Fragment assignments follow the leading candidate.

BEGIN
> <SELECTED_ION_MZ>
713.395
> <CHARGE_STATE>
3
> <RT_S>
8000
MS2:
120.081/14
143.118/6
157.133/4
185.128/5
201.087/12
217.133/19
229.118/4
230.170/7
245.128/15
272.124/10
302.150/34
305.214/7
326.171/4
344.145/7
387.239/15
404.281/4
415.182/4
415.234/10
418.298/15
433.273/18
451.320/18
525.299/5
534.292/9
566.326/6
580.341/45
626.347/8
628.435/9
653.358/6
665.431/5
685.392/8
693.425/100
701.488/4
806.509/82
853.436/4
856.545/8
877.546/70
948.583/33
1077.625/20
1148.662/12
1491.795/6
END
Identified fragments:
ion	m/z
y5	534.292
b1 +[TMTpro]-Q	433.273
b2 +F	580.341
b3 +L	693.425
b4 +L	806.509
b5 +A	877.546
b6 +A	948.583
b7 +E	1077.625
b8 +A	1148.662
b11 +IDD	1491.795
a3	665.431
internal LA-CO	157.133
internal LA	185.128
internal AE	201.087
internal PF-CO	217.133
internal ID	229.118
internal PF	245.128
internal AAE	272.124
internal PFG	302.150
internal DIP	326.171
internal IDD	344.145
internal AIDD	415.182
internal IPFG	415.234
Imm-F	120.081
whole tag	305.214
Peptide call: [TMTpro]-QFLLAAEAIDDIPFGIT [99%]
Elemental formula: C94[13C]7H157N19[15N]2O29; Theoretical neutral mass: 2137.1632 Da; Cleavages seen: 10 of 16; Protein's organism: Mus musculus; Observed mass: 2137.163 Da; Order taken from the database: I9-D11, P13-T17

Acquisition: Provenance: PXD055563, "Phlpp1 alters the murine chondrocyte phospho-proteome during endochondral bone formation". Sample: Mus musculus. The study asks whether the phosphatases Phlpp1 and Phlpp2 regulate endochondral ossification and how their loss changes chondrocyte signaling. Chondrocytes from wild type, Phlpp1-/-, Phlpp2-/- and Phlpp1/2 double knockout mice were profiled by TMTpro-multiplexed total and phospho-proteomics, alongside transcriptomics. Digested with trypsin. The instrument was Orbitrap Fusion Lumos.